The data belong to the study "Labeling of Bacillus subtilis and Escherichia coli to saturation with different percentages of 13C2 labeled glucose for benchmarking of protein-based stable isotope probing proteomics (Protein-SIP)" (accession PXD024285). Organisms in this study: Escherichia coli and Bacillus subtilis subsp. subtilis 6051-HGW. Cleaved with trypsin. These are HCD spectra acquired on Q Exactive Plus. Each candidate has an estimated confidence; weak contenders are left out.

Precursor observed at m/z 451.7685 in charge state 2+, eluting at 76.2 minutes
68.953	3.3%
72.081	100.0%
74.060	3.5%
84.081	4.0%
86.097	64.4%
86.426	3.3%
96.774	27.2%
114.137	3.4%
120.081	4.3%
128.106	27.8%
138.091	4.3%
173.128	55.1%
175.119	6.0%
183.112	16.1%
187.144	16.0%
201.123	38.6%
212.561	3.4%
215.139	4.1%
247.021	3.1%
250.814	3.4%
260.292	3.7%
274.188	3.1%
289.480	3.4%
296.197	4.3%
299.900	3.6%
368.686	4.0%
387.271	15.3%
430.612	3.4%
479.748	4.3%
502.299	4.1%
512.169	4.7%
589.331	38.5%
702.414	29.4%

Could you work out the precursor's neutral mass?
(m/z − 1.00728) × 2 = 901.522 Da.

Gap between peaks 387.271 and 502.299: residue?
Measured gap 115.028 versus residue mass 115.027: a match to aspartate (D).

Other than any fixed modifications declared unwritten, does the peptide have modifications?
Modifications to report: none.

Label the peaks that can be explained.
y1 175.119
y2 274.188
y3 387.271
y4 502.299
y5 589.331
y6 702.414
b2 201.123
b2-H2O 183.112
b3-H2O 296.197
a2 173.128
internal TL-CO 187.144
internal TL 215.139
immonium V 72.081
immonium T 74.060
immonium L/I 86.097

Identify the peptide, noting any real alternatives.
VTLSDLVR
ID confidence: confident, 99%

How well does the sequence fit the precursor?
We calculate m/z 451.7689, so the error is -0.9 ppm.

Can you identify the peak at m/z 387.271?
The ion y3 accounts for m/z 387.271: the last 3 residues (LVR), charge 1+.

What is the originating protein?
SPbeta prophage-derived uncharacterized protein YonI (yonI, O31949, Bacillus subtilis), residues 5 to 12.

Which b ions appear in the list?
b2.